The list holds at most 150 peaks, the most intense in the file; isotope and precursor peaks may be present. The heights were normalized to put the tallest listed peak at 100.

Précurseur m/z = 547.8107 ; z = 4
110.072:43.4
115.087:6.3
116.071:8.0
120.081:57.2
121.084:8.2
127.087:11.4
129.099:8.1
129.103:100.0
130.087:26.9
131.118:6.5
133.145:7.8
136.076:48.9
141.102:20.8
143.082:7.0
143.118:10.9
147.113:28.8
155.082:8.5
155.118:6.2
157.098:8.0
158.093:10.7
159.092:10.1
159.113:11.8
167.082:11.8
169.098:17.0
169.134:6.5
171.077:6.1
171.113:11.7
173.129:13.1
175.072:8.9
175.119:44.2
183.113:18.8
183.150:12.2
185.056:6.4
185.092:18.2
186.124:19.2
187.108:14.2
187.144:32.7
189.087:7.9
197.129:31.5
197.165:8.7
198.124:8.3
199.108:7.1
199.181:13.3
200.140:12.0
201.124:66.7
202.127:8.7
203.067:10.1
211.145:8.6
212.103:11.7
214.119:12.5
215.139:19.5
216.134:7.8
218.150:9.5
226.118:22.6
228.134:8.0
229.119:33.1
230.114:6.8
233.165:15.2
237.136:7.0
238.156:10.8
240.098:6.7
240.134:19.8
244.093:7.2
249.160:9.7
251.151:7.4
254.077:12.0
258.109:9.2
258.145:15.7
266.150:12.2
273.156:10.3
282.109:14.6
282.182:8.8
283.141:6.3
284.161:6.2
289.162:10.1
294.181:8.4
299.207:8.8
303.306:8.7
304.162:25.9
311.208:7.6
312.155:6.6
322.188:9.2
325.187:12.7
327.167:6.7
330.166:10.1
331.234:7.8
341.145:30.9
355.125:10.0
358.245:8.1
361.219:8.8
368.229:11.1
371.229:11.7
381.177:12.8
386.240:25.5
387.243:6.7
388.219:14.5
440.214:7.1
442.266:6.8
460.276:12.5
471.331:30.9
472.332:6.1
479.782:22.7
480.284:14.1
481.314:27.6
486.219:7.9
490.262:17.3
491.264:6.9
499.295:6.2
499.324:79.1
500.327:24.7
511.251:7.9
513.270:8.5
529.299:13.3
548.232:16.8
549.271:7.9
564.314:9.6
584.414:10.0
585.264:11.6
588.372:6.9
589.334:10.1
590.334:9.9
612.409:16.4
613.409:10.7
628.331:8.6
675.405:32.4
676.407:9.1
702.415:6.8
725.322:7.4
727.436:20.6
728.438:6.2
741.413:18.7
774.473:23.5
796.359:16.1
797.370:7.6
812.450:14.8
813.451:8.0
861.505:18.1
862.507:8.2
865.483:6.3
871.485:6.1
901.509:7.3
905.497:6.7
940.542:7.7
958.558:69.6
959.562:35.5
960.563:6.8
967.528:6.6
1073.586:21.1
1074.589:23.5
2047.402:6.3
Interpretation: KGSLLIDSSTIDPSVSKELAK - 99%
Modified residues: none
Molecular formula: C95H166N24O34
Calculated mass: 2187.1998 Da
Mass error: +6.3 ppm
Intensity explained: 44%
Bond coverage: 16 of 20
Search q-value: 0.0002
Protein match: 3-hydroxyisobutyrate dehydrogenase, mitochondrial (Hibadh, Q99L13)
Neutral mass: 2187.214 Da
Order not fixed by the main ion series: K1-G2, S8-I11
Peak labels: {"147.113": "y1 +K", "218.150": "y2 +A", "331.234": "y3 +L", "460.276": "y4 +E", "588.372": "y5 +K", "675.405": "y6 +S", "774.473": "y7 +V", "861.505": "y8 +S", "958.558": "y9 +P", "479.782": "y9(2+)", "1073.586": "y10 +D", "186.124": "b2 +KG", "273.156": "b3 +S", "386.240": "b4 +L", "499.324": "b5 +L", "612.409": "b6 +I", "727.436": "b7 +D", "129.103": "y1-18", "130.087": "y1-17", "200.140": "y2-18", "201.124": "y2-17", "442.266": "y4-18", "940.542": "y9-18", "169.098": "b2-17", "368.229": "b4-18", "481.314": "b5-18", "358.245": "a4", "471.331": "a5", "584.414": "a6", "240.134": "internal-GSL-18", "258.145": "internal-GSL", "266.150": "internal-PSV-18", "284.161": "internal-PSV", "312.155": "internal-TID-18", "330.166": "internal-TID", "371.229": "internal-KEL", "628.331": "internal-PSVSKE", "202.127": "y2-17 isotope", "387.243": "b4 isotope", "472.332": "a5 isotope", "480.284": "y9(2+) isotope", "500.327": "b5 isotope", "613.409": "b6 isotope", "676.407": "y6 isotope", "728.438": "b7 isotope", "862.507": "y8 isotope", "959.562": "y9 isotope", "960.563": "y9 2nd isotope", "1074.589": "y10 isotope"}

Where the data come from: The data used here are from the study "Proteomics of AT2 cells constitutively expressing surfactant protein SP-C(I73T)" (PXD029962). In terms of species, the sample is from Mus musculus. Experimental condition: strain: C57BL/6J; material: isolated lung alveolar type 2 cells; genotype: wild type (WT/CreERT). Digestion of the proteins employed trypsin. MS/MS on Q Exactive HF, fragmentation by HCD.